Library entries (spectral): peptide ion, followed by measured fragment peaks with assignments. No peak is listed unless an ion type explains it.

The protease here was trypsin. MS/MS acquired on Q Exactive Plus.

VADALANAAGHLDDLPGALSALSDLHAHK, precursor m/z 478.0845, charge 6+
201.124	19	internal-LS
209.103	26	internal-HA
226.119	51	internal-PGA
254.151	21	internal-ALS-H2O
258.109	36	internal-ADA
266.162	22	y2-H2O
272.160	17	internal-ALS
284.172	32	y2
286.140	83	b3
300.155	22	internal-DAL
316.150	12	internal-LSD
329.182	16	a4
339.204	11	internal-LPGA
343.198	13	internal-ALSA
355.207	34	y3
357.177	59	b4
366.178	16	internal-HLD
371.193	28	internal-ADAL
404.209	18	y7++
452.252	9	b5-H2O
460.751	36	y8++
470.261	44	b5
492.269	32	y4
496.268	26	y9++
539.784	45	y10++
605.351	32	y5
637.331	13	b7-H2O
708.883	7	y14++
720.382	31	y6
789.398	21	y7-H2O
807.411	100	y7
920.497	42	y8
991.530	18	y9
1078.562	17	y10
1334.628	20	b14
Posterior probability: 99%

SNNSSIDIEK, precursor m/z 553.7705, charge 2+
84.045	6	E-H2O immonium
84.081	26	K-NH3 immonium
86.097	40	L/I immonium
87.056	26	N immonium
102.055	5	E immonium
129.102	29	y1-H2O
130.086	27	y1-NH3
147.113	47	y1
174.087	23	a2
184.071	9	b2-H2O
185.055	37	b2-NH3
201.123	8	internal-SI
202.082	100	b2
229.118	5	internal-ID
243.134	5	internal-IE
258.143	27	y2-H2O
276.155	38	y2
299.098	24	b3-NH3
316.152	9	internal-SID
389.239	35	y3
403.179	9	internal-SSID
504.265	55	y4
617.349	39	y5
704.381	61	y6
791.412	60	y7
888.424	18	y8-NH3
905.456	55	y8
Posterior probability: 99%

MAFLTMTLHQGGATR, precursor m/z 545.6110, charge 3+
120.081	100	F immonium
175.090	53	a2
175.119	17	y1
187.144	16	internal-LT-CO
191.117	10	internal-AF-CO
203.085	48	b2
205.100	15	internal-TM-CO
215.139	18	internal-LT
219.112	12	internal-AF
233.095	11	internal-TM
233.165	25	internal-FL-CO
261.159	14	internal-FL
316.131	13	internal-TMT-H2O
334.144	7	internal-TMT
350.154	23	b3
362.207	5	internal-FLT
363.685	12	y7++
404.225	4	y4
461.246	34	y5
536.272	5	y10++
586.796	15	y11++
589.304	57	y6
709.342	5	y7-NH3
726.365	69	y7
839.449	27	y8
940.496	40	y9
1071.540	21	y10
1172.589	25	y11
Posterior probability: 99%

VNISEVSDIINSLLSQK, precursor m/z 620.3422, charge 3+
129.102	10	y1-H2O
201.123	16	internal-IS
214.118	66	b2
216.098	14	internal-SQ
217.081	11	internal-SE
228.134	11	internal-NI
315.165	15	internal-NIS
362.202	72	y3
475.287	42	y4
543.279	16	b5
588.371	12	y5
625.323	14	b6-NH3
675.404	46	y6
772.417	16	y7-NH3
789.448	100	y7
844.410	16	b8
902.529	45	y8
Posterior probability: 99%

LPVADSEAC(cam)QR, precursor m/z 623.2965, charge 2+
86.097	9	L/I immonium
101.071	6	Q immonium
169.133	44	internal-PV-CO
175.119	7	y1
183.149	21	a2
197.128	31	internal-PV
211.143	37	b2
268.164	10	internal-PVA
534.245	11	y4
566.755	12	y10++
750.311	23	y6
865.341	30	y7
936.381	100	y8
1035.440	37	y9
Posterior probability: 99%

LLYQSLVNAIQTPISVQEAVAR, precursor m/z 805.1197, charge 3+
173.128	4	internal-SL-CO
175.118	6	y1
183.148	16	internal-PI-CO
187.107	14	internal-SV
199.180	14	a2
201.123	4	internal-SL
211.143	5	internal-PI
212.102	5	internal-QT-H2O
227.175	16	b2
228.133	16	internal-VQ
230.112	4	internal-QT
246.155	7	y2
285.154	5	internal-VNA
292.129	12	internal-YQ
299.171	5	internal-NAI
345.222	6	y3
390.236	4	b3
416.260	9	y4
535.303	10	y10++
545.305	6	y5
673.363	18	y6
718.416	6	b6
772.426	14	y7
817.473	6	b7
859.461	53	y8
931.534	6	b8
972.547	14	y9
1002.558	22	b9
1069.597	100	y10
1170.645	29	y11
1280.694	11	y12-H2O
1298.702	19	y12
Posterior probability: 99%